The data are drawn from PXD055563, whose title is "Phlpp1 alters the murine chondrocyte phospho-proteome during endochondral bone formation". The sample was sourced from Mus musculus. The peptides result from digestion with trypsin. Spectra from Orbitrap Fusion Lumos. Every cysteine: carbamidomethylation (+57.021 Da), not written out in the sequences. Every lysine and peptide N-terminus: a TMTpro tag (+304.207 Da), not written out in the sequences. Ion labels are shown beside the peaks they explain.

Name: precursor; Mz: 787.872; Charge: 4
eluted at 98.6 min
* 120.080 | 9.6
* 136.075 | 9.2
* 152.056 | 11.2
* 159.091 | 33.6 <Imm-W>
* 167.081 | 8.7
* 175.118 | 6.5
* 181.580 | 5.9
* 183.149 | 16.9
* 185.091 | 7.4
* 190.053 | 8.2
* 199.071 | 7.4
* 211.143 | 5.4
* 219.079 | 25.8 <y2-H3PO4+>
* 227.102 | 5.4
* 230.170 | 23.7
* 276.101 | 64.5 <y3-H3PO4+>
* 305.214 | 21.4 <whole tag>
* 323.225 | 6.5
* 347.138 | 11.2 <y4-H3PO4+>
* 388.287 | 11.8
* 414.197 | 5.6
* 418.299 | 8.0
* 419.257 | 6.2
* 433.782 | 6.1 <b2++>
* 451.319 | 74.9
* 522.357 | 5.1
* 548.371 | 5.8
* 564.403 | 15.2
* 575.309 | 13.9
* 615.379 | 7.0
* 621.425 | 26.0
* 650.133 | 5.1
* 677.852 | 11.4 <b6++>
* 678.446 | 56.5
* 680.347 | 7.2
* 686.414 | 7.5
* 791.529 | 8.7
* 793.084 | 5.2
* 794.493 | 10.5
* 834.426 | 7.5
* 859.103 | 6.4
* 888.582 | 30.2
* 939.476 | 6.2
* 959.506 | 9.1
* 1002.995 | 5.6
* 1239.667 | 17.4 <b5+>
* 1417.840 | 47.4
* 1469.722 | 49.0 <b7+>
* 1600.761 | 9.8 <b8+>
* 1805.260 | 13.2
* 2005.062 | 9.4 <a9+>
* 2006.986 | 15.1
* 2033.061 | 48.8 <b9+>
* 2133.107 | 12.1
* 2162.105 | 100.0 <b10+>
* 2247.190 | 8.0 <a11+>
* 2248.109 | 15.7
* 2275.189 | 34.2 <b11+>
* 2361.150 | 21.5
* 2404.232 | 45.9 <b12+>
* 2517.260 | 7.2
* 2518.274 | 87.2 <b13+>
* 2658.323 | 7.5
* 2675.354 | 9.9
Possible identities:
1) KEEEDDDMKELENWAGS(ph)M (almost certain, 99%)
PTMs: phosphorylation on S17
Calculated monoisotopic mass: 3147.4599 Da
Explained intensity: 48%
Bonds covered: 10 of 17
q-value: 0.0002
From protein: Charged multivesicular body protein 4b (Chmp4b, Q9D8B3)
Residues: 207-224